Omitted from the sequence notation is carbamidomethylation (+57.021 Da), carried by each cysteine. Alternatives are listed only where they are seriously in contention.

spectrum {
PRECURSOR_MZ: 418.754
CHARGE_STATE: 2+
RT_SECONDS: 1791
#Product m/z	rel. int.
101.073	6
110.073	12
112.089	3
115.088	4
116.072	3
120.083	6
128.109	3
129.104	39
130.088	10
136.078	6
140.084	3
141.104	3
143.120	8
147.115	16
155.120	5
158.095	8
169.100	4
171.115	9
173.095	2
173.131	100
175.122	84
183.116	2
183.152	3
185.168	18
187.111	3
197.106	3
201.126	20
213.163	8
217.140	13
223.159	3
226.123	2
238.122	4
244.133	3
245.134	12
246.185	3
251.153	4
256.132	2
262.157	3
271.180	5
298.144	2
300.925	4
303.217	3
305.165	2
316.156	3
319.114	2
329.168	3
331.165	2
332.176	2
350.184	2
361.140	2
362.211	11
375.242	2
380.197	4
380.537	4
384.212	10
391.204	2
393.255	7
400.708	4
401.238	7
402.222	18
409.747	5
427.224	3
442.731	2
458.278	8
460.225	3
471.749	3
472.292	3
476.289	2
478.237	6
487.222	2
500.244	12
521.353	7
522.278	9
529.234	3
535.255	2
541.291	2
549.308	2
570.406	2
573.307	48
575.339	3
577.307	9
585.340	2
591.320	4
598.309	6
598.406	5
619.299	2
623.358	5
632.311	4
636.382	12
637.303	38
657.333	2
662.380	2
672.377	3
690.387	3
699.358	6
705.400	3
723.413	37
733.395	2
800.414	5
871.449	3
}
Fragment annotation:
147.115 → y(1) +K
246.185 → y(2) +V
393.255 → y(3) +F
521.353 → y(4) +K
636.382 → y(5) +D
723.413 → y(6) +S
362.211 → y(6)^2+
201.126 → b(2) +LS
316.156 → b(3) +D
591.320 → b(5) +KF
690.387 → b(6) +V
129.104 → y(1)-H2O
130.088 → y(1)-NH3
375.242 → y(3)-H2O
705.400 → y(6)-H2O
183.116 → b(2)-H2O
298.144 → b(3)-H2O
427.224 → b(4)-NH3
573.307 → b(5)-H2O
672.377 → b(6)-H2O
173.131 → a(2)
409.747 → p-H2O^2+
331.165 → SDK internal
391.204 → DKF internal
478.237 → SDKF internal
120.083 → immonium F
Plausible peptides:
* LSDKFVK 99%
Modified residues: none; Elemental formula: C39H65N9O11; Bond coverage: 6 of 6; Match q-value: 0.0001; Observed mass: 835.493 Da; Order taken from the database: none

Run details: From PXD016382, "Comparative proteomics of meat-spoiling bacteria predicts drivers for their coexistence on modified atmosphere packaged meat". Enzyme used for proteolysis: trypsin. The instrument in this experiment was Q Exactive HF-X; ions were fragmented by HCD.